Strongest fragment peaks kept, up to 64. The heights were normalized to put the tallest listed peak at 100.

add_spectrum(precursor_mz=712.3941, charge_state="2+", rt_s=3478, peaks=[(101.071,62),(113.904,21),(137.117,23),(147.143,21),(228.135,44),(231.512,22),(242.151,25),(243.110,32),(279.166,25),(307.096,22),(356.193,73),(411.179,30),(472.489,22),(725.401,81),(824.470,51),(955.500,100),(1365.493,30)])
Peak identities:
ion	m/z
y8	725.40
y9	824.47
b2	228.14
b3	356.19
y1-H2O	137.12
internal-QI	242.15
internal-NQ	243.11
imm(Q)	101.07
First choice: LNQIMVGTGNGLAK[+8.0142]
Probability correct: 90%
Mods: a heavy SILAC label on K14 | Molecular formula: C54[13C]6H106N16[15N]2O19S | Mass error: -0.6 ppm | Share of listed intensity explained: 57% | Bonds covered: 4 of 13 | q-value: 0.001 | Species: Homo sapiens | Observed mass: 1422.774 Da | Residues the ladder does not order: L1-N2, I4-M5, G7-K14

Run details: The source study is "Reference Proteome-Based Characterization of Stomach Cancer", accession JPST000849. The sample under study is from Homo sapiens. Conditions of this sample: strain: SNU-1; material: cells; health: stomach cancer; fraction: fraction 7. Digestion: trypsin. The instrument in this experiment was Q Exactive; ions were fragmented by HCD.